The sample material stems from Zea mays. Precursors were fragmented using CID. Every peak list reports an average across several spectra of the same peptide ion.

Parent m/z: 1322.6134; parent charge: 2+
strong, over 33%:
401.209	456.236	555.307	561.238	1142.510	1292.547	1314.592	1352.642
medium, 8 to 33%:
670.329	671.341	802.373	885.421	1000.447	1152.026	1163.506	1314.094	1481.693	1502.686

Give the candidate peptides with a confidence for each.
- NEVLVDNTDYEPLPGGEQIC(cam)PER | 99%

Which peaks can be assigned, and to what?
  401.209 y3
  456.236 b4
  555.307 b5
  561.238 y4
  670.329 b6
  671.341 b6 isotope
  802.373 y6
  885.421 b8
  1000.447 b9
  1142.510 y10
  1163.506 b10
  1292.547 b11
  1314.094 p-NH3^2+
  1314.592 p-NH3^2+ isotope
  1352.642 y12
  1481.693 y13
  1502.686 b13